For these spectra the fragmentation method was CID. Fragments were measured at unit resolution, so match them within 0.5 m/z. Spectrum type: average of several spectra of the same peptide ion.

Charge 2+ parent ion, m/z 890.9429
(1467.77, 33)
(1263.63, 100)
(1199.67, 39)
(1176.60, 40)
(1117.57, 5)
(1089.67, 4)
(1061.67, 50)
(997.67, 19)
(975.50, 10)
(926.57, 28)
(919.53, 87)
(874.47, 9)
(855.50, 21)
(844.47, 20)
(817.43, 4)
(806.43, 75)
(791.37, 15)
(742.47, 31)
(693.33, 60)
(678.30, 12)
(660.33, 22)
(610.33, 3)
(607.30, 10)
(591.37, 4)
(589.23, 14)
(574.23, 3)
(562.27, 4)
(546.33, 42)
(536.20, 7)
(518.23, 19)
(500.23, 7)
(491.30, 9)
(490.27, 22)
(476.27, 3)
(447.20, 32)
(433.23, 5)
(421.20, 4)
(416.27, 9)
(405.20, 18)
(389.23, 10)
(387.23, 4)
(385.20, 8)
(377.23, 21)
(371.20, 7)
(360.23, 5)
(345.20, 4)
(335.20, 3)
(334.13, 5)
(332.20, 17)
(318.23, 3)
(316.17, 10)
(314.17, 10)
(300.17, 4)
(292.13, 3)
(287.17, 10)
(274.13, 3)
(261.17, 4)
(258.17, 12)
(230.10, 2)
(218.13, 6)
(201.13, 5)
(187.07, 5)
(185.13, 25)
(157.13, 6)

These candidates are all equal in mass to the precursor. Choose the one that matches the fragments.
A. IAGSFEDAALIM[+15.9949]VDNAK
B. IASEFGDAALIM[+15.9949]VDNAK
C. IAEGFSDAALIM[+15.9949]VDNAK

C. Tally of matched b and y ions: 14 for A, 13 for B and 18 for C.

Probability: 99%
Fragment annotation: 1263.63 y12; 919.53 y8; 806.43 y7; 693.33 y6; 1061.67 y10; 546.33 y5; 1176.60 y11; 1467.77 y14; 447.20 y4; 185.13 b2; 490.27 a5; 844.47 b9-H2O; 518.23 b5; 332.20 y3; 791.37 b8; 589.23 y11++; 314.17 b3; 975.50 b10; 371.20 b4; 500.23 b5-H2O; 157.13 a2; 218.13 y2; 201.13 y2-NH3